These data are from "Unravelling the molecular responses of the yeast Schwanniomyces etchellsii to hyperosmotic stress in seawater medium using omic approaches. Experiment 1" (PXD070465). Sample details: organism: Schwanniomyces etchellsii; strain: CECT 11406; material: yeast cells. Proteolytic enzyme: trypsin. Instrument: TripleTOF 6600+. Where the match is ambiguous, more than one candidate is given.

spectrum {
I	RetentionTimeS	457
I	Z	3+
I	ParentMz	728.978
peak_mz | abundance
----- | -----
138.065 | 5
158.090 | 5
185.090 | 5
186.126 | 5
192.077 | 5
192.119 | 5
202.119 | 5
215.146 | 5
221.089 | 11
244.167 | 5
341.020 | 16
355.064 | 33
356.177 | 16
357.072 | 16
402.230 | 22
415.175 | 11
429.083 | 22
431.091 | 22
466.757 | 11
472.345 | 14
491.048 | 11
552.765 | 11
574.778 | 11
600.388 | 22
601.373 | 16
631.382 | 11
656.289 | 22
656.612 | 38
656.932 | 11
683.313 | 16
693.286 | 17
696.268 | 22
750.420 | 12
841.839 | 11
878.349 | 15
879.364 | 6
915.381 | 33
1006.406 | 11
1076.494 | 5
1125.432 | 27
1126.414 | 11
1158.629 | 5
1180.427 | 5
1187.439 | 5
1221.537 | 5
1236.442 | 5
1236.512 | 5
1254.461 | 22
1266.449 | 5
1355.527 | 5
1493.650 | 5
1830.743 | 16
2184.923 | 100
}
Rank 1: FAHFYKHESC[+57.0215]GQC[+57.0215]TPC[+57.0215]R (0.90)
PTMs: carbamidomethylation on C10, carbamidomethylation on C13 and carbamidomethylation on C16
Formula: C93H133N29O27S3
Theoretical neutral mass: 2183.9088 Da
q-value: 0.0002
Stretches of unproven order: F1-H3, Y5-K6, S9-C10, G11-Q12, C13-R17
Matched peaks:
- y(1)-NH3, 158.090
- b(3), 356.177
- y(3)-NH3, 415.175
- y(5), 693.286
- y(11)^2, 696.268
- y(13)^2, 841.839
- y(7), 878.349
- y(14)^2, 915.381
- y(9), 1125.432
- y(10)-H2O, 1236.442
- y(10), 1254.461
- prec, 2184.923